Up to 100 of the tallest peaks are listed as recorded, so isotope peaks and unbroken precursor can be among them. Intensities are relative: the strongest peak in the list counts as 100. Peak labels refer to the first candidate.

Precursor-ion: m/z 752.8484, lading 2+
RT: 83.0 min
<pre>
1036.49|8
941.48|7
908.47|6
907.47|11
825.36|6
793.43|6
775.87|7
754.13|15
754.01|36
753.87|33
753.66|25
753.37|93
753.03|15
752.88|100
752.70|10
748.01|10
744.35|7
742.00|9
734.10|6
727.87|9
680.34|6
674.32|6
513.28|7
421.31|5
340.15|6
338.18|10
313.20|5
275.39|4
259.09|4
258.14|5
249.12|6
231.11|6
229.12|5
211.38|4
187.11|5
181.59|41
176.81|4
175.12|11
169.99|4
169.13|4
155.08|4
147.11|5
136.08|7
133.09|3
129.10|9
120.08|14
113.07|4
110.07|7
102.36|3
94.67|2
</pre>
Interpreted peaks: 175.12 y1, 338.18 y2, 680.34 y5, 793.43 y6, 907.47 y7, 1036.49 y8, 340.15 b3, 825.36 b7, 136.08 Y immonium, 908.47 y7 iso1
Proposed peptide: [Gln->pyro-Glu]-QEVEENLNEVYR
Confidence: firm
Other contenders: -
Mods: cyclisation to pyroglutamate on the N-terminus
Monoisotopic mass: 1503.6842 Da
Share of listed intensity explained: 12%
Bonds covered: 7 of 11
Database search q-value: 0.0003
From protein: Integrin beta-4 (ITGB4, P16144)
Protein positions: 845-856
Species: Homo sapiens
Precursor neutral mass: 1503.682 Da
Residues the ladder does not order: Q1-V3, N8-V10

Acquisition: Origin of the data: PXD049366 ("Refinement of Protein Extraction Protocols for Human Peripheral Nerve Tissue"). organism=Homo sapiens. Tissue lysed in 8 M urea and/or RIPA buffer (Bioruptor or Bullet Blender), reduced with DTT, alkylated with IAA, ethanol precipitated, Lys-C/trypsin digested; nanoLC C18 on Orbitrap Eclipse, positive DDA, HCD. Experimental condition: material: sural nerve tissue, fresh frozen; extract: RIPA buffer, Bullet Blender. Protein digestion was performed with trypsin. The instrument in this experiment was Orbitrap Eclipse; ions were fragmented by HCD.